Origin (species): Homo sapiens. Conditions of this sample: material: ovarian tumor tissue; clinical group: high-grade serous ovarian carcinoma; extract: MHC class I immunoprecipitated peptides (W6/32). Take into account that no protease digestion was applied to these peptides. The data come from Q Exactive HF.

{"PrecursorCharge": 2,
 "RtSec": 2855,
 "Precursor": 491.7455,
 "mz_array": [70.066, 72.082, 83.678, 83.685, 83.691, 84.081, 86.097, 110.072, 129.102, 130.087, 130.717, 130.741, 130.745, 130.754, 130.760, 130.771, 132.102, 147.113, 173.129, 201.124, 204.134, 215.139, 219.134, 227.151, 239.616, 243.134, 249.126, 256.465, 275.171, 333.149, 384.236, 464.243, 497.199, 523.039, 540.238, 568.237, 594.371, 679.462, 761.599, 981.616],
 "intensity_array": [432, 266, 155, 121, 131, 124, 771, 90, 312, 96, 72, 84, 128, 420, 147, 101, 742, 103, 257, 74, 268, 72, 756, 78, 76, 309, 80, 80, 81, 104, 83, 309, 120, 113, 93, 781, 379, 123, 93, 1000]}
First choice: TEHEAPVSL - high
PTMs: none
Formula: C42H67N11O16
Precursor error: -0.3 ppm
Matched intensity: 44%
Bond coverage: 5 of 8
From protein: Transmembrane protein 102 (TMEM102, Q8N9M5)
Protein positions: 198-206
Measured neutral mass: 981.476 Da
Residues the ladder does not order: T1-E4
Interpreted peaks: 70.07 [imm P], 72.08 [imm V], 86.10 [imm L/I], 110.07 [imm H], 132.10 [y1], 201.12 [y2-18], 219.13 [y2], 333.15 [b6^2], 497.20 [b4], 540.24 [a5], 568.24 [b5]